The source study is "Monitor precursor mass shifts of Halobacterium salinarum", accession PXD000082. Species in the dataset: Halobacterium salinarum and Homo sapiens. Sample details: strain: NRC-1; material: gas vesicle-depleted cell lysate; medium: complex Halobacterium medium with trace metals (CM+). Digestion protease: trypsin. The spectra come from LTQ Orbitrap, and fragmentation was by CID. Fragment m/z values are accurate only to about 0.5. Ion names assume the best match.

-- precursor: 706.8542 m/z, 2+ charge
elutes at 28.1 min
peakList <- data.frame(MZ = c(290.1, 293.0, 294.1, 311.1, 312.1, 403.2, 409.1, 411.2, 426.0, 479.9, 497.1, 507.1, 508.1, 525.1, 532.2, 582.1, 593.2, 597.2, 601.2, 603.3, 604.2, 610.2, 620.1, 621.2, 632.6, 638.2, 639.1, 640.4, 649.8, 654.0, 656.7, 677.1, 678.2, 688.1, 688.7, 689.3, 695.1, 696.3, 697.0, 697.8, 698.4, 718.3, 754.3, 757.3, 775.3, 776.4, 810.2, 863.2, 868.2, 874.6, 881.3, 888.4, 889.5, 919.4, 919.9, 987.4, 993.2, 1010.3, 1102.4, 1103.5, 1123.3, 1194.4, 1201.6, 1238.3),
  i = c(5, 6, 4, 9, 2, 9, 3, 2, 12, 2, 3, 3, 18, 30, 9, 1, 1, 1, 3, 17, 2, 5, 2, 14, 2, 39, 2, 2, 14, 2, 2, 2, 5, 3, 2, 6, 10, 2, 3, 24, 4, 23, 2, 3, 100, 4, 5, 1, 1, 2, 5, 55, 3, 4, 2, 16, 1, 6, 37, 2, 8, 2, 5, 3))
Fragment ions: [(290.1, "y2 +DR"), (403.2, "y3 +I"), (532.2, "y4 +E"), (603.3, "y5 +A"), (718.3, "y6 +D"), (775.3, "y7 +G"), (888.4, "y8 +I"), (987.4, "y9 +V"), (1102.4, "y10 +D"), (1201.6, "y11 +V"), (601.2, "y11²⁺"), (649.8, "y12²⁺ +P"), (311.1, "b3 +NPV"), (426.0, "b4 +D"), (525.1, "b5 +V"), (638.2, "b6 +I"), (810.2, "b8 +GD"), (881.3, "b9 +A"), (1010.3, "b10 +E"), (757.3, "y7-H2O"), (293.0, "b3-H2O"), (409.1, "b4-NH3"), (507.1, "b5-H2O"), (508.1, "b5-NH3"), (621.2, "b6-NH3"), (678.2, "b7-NH3"), (610.2, "a6"), (697.8, "p-H2O²⁺"), (604.2, "y5 iso1"), (639.1, "b6 iso1"), (776.4, "y7 iso1"), (889.5, "y8 iso1"), (1103.5, "y10 iso1")]
Best match: NPVDVIGDAEIDR
Estimated confidence: near certain, 99%
Chemical formula: C59H97N17O23; Error: -0.3 ppm; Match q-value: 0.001; Measured neutral mass: 1411.694 Da; Cleavage: one end was not made by the enzyme; Stretches of unproven order: D12-R13